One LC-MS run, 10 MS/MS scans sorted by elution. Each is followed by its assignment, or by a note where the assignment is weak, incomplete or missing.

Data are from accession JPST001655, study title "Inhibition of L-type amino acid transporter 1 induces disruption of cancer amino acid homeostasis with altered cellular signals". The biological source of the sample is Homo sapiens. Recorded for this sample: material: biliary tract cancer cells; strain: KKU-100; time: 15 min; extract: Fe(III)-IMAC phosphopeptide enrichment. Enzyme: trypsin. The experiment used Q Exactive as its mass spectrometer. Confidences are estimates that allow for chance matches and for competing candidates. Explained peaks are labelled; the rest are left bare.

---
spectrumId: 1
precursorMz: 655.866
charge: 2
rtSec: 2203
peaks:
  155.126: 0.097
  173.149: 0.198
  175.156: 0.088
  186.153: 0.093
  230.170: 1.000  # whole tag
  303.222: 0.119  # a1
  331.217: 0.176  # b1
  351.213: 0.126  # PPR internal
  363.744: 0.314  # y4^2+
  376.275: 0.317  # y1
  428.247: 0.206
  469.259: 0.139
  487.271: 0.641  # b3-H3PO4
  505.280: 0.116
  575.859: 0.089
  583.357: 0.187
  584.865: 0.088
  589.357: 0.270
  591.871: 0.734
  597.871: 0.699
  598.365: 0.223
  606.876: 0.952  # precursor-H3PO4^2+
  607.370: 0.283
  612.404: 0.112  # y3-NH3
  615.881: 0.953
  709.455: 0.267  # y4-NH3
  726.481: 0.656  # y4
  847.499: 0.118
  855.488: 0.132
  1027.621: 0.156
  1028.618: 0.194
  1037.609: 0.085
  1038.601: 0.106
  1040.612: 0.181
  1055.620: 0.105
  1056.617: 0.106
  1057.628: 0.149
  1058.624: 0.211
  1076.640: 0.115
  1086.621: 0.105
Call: [TMT6plex]-TSS[Phospho]PPRK[TMT6plex]
Est. probability: 0.85
Close rivals: [TMT6plex]-TS[Phospho]SPPRK[TMT6plex], probability 0.05
Monoisotopic mass: 1309.7161 Da
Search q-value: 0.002
Observed mass: 1309.717 Da

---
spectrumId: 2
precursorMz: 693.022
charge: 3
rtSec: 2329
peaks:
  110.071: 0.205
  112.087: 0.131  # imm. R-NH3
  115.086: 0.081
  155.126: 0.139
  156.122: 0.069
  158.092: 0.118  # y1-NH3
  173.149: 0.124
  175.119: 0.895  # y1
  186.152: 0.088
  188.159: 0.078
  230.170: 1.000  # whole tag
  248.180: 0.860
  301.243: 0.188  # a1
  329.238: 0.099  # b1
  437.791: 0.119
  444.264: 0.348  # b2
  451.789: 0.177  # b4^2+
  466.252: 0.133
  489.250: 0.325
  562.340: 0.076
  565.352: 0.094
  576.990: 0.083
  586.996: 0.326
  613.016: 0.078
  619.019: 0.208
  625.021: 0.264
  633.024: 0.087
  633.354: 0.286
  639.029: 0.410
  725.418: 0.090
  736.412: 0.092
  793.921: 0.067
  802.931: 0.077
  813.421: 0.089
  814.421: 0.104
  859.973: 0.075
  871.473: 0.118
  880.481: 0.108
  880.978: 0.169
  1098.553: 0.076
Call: [TMT6plex]-VDTK[TMT6plex]PSATSS[Phospho]SM[Oxidation]RR
Est. probability: 0.20
Close rivals: [TMT6plex]-VDTK[TMT6plex]PSATSSS[Phospho]M[Oxidation]RR, probability 0.20; [TMT6plex]-VDTK[TMT6plex]PSATS[Phospho]SSM[Oxidation]RR, probability 0.20; [TMT6plex]-VDTK[TMT6plex]PS[Phospho]ATSSSM[Oxidation]RR, probability 0.15
Observed mass: 2076.044 Da

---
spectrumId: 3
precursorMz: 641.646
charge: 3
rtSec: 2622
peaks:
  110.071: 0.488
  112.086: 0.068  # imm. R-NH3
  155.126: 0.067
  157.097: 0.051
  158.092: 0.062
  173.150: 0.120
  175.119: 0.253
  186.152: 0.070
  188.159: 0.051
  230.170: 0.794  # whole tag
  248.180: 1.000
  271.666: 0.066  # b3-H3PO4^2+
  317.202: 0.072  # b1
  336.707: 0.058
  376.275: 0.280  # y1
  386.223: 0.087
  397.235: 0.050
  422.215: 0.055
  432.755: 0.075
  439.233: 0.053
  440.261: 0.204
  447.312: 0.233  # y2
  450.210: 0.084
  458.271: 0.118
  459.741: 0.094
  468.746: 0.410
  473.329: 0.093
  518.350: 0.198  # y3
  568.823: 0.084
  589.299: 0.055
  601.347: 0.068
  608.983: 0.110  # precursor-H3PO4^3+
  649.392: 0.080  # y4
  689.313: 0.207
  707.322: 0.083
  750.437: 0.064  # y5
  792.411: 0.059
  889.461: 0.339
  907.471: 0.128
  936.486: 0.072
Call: [TMT6plex]-SRS[Phospho]ESETSTMAAK[TMT6plex]
Est. probability: 0.65
Close rivals: [TMT6plex]-SRSES[Phospho]ETSTMAAK[TMT6plex], probability 0.10; [TMT6plex]-SRSESETS[Phospho]TMAAK[TMT6plex], probability 0.10; [TMT6plex]-SRSESET[Phospho]STMAAK[TMT6plex], probability 0.10
Observed mass: 1921.916 Da

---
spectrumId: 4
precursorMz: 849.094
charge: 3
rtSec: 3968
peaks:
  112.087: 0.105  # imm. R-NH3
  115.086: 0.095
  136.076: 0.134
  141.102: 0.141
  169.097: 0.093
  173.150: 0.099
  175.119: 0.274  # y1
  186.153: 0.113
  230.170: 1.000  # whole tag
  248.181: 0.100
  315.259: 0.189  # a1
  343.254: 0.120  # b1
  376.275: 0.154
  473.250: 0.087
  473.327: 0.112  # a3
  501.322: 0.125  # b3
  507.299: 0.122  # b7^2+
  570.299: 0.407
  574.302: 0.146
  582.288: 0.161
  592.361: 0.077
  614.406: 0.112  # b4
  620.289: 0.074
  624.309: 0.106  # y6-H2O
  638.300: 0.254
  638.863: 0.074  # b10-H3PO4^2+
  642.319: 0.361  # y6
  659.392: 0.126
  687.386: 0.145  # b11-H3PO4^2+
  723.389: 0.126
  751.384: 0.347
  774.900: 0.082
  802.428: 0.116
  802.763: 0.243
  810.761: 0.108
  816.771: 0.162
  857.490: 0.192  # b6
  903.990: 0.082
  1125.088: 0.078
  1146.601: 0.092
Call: [TMT6plex]-IGTLQDRPPS[Phospho]PFREPPGSER
Est. probability: 0.90
Monoisotopic mass: 2544.2689 Da
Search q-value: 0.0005
Observed mass: 2544.260 Da

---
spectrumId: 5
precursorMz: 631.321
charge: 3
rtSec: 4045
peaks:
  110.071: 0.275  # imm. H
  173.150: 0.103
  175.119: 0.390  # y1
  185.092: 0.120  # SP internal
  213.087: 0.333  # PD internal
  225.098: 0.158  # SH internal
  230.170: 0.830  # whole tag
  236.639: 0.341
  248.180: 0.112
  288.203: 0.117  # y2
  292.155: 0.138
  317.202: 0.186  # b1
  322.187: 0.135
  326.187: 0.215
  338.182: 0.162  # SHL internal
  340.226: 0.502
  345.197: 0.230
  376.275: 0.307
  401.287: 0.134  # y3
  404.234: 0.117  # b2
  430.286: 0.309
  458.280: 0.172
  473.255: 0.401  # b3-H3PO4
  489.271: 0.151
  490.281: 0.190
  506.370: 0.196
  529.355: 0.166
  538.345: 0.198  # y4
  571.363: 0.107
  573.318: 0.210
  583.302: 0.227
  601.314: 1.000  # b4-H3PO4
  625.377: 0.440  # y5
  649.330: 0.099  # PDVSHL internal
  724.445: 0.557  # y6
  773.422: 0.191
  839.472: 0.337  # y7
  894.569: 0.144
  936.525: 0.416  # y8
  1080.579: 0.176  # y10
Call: [TMT6plex]-SSS[Phospho]QLGSPDVSHLIR
Est. probability: 0.95
Monoisotopic mass: 1890.9403 Da
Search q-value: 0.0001
Observed mass: 1890.941 Da

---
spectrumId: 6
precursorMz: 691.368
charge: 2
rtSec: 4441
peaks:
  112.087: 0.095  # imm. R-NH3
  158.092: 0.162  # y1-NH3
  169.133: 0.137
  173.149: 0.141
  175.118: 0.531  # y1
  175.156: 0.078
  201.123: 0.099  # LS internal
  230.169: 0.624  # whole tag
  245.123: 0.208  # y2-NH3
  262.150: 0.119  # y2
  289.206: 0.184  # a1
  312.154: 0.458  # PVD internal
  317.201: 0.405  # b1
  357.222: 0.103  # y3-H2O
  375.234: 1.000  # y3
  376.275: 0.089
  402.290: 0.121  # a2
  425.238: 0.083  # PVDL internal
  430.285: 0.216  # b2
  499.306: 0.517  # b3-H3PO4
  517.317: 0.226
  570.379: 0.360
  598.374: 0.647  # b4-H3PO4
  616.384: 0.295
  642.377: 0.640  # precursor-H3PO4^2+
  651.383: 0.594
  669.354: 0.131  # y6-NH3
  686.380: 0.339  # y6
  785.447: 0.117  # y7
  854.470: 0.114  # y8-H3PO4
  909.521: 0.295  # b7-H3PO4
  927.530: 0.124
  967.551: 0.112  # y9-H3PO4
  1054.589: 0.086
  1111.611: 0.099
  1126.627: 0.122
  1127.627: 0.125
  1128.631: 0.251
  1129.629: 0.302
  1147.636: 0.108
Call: [TMT6plex]-SLS[Phospho]VPVDLSR
Est. probability: 0.99
Monoisotopic mass: 1380.7217 Da
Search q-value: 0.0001
Observed mass: 1380.721 Da

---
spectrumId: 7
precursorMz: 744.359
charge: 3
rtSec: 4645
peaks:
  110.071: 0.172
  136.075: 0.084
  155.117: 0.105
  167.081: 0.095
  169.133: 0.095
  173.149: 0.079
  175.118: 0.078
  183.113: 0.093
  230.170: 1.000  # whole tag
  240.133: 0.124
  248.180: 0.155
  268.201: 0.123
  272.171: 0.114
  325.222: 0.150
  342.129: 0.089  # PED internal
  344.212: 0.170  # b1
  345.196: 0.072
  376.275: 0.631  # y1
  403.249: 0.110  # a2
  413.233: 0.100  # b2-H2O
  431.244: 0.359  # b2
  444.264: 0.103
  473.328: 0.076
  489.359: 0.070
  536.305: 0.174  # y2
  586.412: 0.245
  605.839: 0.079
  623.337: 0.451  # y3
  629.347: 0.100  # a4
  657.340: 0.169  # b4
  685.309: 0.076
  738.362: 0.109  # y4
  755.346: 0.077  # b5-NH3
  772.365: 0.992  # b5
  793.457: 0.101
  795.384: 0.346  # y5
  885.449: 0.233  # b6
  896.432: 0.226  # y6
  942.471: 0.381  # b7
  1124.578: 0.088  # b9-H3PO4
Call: [TMT6plex]-NSPEDLGLS[Phospho]LTGDSC[Carbamidomethyl]K[TMT6plex]
Est. probability: 0.98
Monoisotopic mass: 2230.0594 Da
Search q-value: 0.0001
Observed mass: 2230.055 Da

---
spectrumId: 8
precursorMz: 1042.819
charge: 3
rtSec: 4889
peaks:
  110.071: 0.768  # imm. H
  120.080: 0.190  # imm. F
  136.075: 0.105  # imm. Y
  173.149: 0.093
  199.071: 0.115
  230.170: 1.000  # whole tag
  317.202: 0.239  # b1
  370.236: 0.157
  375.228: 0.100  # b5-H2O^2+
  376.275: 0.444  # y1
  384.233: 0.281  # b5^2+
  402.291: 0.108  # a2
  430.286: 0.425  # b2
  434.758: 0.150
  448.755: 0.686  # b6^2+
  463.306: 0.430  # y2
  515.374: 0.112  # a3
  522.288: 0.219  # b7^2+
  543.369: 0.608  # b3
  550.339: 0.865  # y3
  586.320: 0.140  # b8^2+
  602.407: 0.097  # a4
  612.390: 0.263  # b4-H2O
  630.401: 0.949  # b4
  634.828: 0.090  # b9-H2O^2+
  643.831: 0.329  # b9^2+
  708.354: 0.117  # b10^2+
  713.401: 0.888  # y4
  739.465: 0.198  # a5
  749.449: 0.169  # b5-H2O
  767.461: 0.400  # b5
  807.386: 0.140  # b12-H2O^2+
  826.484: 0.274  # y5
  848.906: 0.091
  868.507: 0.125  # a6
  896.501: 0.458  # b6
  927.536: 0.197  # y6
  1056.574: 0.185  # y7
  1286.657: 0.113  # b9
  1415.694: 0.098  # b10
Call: [TMT6plex]-SLLSHEFQDETDT[Phospho]EEETLYSSK[TMT6plex]
Est. probability: 0.95
Monoisotopic mass: 3125.4371 Da
Observed mass: 3125.435 Da

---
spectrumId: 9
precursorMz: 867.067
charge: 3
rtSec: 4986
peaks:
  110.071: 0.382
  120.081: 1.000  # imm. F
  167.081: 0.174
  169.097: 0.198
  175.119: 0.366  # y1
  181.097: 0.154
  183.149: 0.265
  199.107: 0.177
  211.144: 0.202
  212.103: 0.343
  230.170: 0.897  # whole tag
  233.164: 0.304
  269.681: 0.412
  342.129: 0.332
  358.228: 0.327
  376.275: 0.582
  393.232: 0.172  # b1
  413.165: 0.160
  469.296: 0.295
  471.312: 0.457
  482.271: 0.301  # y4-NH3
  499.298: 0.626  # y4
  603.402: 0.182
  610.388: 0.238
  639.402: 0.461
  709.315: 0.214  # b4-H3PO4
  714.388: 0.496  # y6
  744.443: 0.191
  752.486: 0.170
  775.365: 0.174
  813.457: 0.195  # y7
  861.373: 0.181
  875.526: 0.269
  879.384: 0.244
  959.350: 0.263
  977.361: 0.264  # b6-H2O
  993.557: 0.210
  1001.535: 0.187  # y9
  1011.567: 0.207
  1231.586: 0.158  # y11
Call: [TMT6plex]-YSS[Phospho]C[Carbamidomethyl]STIFLDDSTVSQPNLR
Est. probability: 0.40
Close rivals: [TMT6plex]-YS[Phospho]SC[Carbamidomethyl]STIFLDDSTVSQPNLR, probability 0.35; [TMT6plex]-YSSC[Carbamidomethyl]S[Phospho]TIFLDDSTVSQPNLR, probability 0.15
Observed mass: 2598.179 Da

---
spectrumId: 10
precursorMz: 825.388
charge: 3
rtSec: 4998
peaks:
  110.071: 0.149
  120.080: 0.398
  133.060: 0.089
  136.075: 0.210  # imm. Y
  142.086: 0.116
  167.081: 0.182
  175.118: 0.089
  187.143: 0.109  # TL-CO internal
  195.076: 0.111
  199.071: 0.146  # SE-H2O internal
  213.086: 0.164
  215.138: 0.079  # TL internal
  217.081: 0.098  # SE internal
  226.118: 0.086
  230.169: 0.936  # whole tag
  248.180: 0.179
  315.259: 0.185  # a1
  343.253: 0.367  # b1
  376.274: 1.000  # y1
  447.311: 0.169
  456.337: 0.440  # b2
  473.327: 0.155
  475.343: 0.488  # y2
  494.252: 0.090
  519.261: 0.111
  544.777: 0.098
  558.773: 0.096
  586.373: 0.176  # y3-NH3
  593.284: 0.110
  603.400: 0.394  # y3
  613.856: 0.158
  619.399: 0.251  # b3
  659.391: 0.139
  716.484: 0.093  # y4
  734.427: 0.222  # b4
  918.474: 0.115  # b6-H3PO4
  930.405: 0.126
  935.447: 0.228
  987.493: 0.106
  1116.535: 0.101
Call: [TMT6plex]-IIYDS[Phospho]DSES[Phospho]EETLQVK[TMT6plex]
Est. probability: 0.35
Close rivals: [TMT6plex]-IIYDS[Phospho]DS[Phospho]ESEETLQVK[TMT6plex], probability 0.30; [TMT6plex]-IIYDS[Phospho]DSESEET[Phospho]LQVK[TMT6plex], probability 0.15; [TMT6plex]-IIYDSDS[Phospho]ES[Phospho]EETLQVK[TMT6plex], probability 0.10
Observed mass: 2473.142 Da